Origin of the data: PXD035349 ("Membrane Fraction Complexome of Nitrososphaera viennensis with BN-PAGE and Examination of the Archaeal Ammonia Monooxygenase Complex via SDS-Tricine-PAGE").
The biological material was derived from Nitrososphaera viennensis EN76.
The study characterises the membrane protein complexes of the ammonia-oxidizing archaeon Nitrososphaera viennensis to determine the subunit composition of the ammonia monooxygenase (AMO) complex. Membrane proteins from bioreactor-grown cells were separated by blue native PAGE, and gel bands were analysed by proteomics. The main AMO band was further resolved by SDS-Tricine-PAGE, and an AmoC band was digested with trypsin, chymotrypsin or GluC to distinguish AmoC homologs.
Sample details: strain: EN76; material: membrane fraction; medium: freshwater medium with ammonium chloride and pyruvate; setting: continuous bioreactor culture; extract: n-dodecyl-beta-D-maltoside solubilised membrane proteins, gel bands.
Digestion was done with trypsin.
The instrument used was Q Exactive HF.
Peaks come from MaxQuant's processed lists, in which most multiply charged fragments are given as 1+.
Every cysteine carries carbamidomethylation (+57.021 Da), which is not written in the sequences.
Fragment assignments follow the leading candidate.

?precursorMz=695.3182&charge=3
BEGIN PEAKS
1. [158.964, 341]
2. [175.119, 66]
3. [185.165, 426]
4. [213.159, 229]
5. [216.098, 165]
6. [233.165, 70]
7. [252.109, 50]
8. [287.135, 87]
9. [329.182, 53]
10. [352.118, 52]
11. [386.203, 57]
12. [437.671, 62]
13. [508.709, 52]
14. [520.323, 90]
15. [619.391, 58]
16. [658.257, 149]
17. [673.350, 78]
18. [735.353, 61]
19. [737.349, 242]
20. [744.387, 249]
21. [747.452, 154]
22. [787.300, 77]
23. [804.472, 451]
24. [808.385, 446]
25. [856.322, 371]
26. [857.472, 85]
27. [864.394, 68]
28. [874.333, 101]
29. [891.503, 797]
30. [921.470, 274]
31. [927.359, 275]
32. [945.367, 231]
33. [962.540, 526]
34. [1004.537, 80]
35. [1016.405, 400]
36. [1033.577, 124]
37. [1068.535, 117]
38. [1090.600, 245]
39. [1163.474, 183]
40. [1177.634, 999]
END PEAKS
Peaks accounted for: y6 = 737.349; y7 +A = 808.385; y8 +L = 921.470; y9 +F = 1068.535; b2 +HN = 252.109; b6 = 658.257; b7 +E = 787.300; b8 +S = 874.333; b8++ = 437.671; b9 +A = 945.367; b10 +A = 1016.405; b10++ = 508.709; b11 +F = 1163.474; y6-CH4SO = 673.350; y7-CH4SO = 744.387; y8-CH4SO = 857.472; y9-CH4SO = 1004.537; b8-H2O = 856.322; b9-H2O = 927.359
Sequence: HNFSGDESAAFLANM[+15.9949]DTLK (99%)
Chemical formula: C89H134N24O32S
Calculated monoisotopic mass: 2082.9317 Da
Mass error: +0.5 ppm
Bonds covered: 9 of 18
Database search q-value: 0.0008
Protein's organism: Nitrososphaera viennensis
Termini: one end was not made by the enzyme
Order taken from the database: H1-N2, F3-D6, N14-K19